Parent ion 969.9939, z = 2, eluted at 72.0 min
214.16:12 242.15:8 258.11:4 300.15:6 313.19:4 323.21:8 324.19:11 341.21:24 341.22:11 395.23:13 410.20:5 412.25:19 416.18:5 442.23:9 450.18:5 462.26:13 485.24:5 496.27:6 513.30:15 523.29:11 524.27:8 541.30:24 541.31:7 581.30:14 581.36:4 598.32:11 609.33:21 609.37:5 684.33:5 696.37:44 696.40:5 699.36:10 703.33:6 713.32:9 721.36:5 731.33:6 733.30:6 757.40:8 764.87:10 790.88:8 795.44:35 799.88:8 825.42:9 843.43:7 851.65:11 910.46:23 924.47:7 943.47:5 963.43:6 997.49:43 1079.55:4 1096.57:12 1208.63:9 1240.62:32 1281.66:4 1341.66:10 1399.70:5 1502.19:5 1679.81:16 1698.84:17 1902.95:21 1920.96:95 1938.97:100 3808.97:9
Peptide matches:
1) QIVAEGTGSVSDVSFSSIR, probability 99%
Elemental formula: C82H135N23O31
Theoretical neutral mass: 1937.9694 Da
Error: +2.0 ppm
Share of listed intensity explained: 65%
Backbone bonds with an ion: 13 of 18
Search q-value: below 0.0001
Protein match: Meiotically up-regulated gene 190 protein (mug190, Q9USG8)
Measured neutral mass: 1937.973 Da
Order taken from the database: Q1-I2, G8-S9, S16-R19
Ions assigned:
a2 214.16
b2 242.15
VAE internal 300.15
b3-H2O 323.21
b3-NH3 324.19
b3 341.21
b4-NH3 395.23
b4 412.25
y4 462.26
a5 513.30
b5-H2O 523.29
b5-NH3 524.27
b5 541.30
b6-NH3 581.30
b6 598.32
y5 609.33
y6 696.37
b7 699.36
y16-H2O^2+ 790.88
y7 795.44
y16^2+ 799.88
b9-H2O 825.42
b9 843.43
y8 910.46
b10-H2O 924.47
y9 997.49
y10-NH3 1079.55
y10 1096.57
y12 1240.62
y13 1341.66
y17-H2O 1679.81
precursor 1938.97

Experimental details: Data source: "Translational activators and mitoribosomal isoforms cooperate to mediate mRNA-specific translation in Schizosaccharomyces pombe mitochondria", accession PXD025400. Sample origin: Schizosaccharomyces pombe 927. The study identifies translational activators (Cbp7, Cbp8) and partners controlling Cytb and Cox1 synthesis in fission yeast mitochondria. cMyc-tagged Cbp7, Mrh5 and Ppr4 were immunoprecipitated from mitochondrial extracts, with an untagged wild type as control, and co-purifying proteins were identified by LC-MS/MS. Conditions of this sample: material: mitochondria; extract: anti-cMyc immunoprecipitate. The proteins had been digested by trypsin. Instrument: timsTOF Pro.